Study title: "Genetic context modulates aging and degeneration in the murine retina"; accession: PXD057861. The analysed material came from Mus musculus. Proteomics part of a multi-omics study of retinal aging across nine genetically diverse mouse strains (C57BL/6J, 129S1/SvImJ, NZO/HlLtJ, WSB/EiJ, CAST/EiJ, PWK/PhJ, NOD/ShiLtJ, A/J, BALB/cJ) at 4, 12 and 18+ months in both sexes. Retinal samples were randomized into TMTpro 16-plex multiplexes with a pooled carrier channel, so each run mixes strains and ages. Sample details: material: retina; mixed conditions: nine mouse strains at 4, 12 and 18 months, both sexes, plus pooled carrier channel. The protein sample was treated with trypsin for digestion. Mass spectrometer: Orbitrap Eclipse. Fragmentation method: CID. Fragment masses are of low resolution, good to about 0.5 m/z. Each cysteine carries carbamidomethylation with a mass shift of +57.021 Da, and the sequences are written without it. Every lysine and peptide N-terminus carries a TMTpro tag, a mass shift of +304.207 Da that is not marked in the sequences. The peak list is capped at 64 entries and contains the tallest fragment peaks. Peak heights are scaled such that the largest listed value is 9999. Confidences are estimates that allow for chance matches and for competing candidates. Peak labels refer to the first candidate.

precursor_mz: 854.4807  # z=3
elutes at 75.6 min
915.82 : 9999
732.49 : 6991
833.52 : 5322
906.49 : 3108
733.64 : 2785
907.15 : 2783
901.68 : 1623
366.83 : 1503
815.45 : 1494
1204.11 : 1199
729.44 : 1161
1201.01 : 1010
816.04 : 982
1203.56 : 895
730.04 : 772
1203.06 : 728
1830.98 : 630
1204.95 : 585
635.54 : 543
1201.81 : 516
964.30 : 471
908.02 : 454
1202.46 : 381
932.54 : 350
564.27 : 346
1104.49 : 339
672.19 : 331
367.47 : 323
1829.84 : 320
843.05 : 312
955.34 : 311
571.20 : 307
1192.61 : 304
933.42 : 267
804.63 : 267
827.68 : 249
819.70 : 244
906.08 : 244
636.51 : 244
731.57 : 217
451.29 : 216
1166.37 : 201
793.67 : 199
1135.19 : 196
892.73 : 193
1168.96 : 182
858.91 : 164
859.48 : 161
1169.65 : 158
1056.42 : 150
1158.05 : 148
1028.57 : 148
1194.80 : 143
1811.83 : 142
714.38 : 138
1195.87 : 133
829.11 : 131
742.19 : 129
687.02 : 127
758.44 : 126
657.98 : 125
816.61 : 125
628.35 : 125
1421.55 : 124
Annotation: 451.29 [y1] | 635.54 [y3] | 732.49 [y4] | 366.83 [y4 2+] | 932.54 [y6] | 1104.49 [y8] | 672.19 [b6 2+] | 729.44 [b7 2+] | 815.45 [b9 2+] | 1829.84 [b11] | 915.82 [b11 2+] | 964.30 [b12 2+] | 827.68 [y5-H2O] | 906.49 [b11-H2O 2+] | 636.51 [y3 isotope] | 733.64 [y4 isotope] | 933.42 [y6 isotope]
ID: FKLESEDGDSIPPSK
Certainty: 99%
Modified residues: only the fixed ones
Calculated mass: 2560.4206 Da
Bond coverage: 6 of 14
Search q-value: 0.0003
Protein: Phosducin (Pdc, Q9QW08)
Measured neutral mass: 2560.420 Da